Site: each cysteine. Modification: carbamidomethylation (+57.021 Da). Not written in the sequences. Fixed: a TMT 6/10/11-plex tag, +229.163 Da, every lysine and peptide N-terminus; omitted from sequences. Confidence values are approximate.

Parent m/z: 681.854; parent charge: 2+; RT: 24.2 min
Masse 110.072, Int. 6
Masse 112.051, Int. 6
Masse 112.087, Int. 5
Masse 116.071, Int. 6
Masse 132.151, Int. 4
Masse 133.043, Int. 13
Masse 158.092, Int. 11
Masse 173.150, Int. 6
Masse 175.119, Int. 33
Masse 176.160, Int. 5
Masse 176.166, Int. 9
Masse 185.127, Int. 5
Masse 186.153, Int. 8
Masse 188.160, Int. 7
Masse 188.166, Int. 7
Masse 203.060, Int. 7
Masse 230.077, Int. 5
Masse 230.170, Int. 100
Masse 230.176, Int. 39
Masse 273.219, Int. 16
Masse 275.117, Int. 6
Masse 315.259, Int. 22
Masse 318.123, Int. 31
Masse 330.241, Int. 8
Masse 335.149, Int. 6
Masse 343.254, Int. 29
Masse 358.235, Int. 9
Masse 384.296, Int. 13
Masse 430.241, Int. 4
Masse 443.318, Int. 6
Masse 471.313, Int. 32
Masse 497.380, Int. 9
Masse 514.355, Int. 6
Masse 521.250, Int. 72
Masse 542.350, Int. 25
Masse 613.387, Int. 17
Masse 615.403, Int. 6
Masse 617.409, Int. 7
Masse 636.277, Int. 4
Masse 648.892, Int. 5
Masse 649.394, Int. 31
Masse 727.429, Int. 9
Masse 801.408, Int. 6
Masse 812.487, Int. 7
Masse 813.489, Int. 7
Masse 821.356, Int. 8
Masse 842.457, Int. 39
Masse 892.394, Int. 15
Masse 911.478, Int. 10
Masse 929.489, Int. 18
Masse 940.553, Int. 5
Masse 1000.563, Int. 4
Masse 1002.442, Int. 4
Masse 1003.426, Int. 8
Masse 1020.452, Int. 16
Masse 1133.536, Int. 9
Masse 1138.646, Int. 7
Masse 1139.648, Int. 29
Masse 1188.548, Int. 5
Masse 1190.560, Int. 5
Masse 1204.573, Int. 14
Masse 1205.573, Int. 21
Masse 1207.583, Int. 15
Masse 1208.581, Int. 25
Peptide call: LQAANDSVCR
Confidence: 99%
PTMs: only the fixed ones | Elemental formula: C52[13C]4H96N17[15N]O19S | Intensity explained: 58% | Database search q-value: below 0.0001 | Source protein: Biogenesis of lysosome-related organelles complex 1 subunit 5 (BLOC1S5, Q8TDH9) | Location: 109-118 | Organism: Homo sapiens | Order not fixed by the main ion series: none
Assignments: 112.09 -> imm R-NH3 | 133.04 -> imm C(cam) | 158.09 -> y1-NH3 | 175.12 -> y1 | 230.08 -> int(ND) | 230.17 -> cleaved tag | 315.26 -> a1 | 318.12 -> y2-NH3 | 335.15 -> y2 | 343.25 -> b1 | 443.32 -> a2 | 471.31 -> b2 | 514.36 -> a3 | 521.25 -> y4 | 542.35 -> b3 | 613.39 -> b4 | 636.28 -> y5 | 727.43 -> b5 | 821.36 -> y7 | 842.46 -> b6 | 892.39 -> y8 | 911.48 -> b7-H2O | 929.49 -> b7 | 1002.44 -> y9-H2O | 1003.43 -> y9-NH3 | 1020.45 -> y9

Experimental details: Derived from Homo sapiens. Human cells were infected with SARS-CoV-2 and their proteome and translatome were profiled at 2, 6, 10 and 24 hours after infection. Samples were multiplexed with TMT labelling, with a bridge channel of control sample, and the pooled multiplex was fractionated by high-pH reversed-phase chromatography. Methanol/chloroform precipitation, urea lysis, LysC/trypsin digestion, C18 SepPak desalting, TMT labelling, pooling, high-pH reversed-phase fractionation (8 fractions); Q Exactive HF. Conditions of this sample: run type: fraction series; material: cells; fraction: 3. The sample was digested using trypsin. Acquisition: HCD on Q Exactive HF.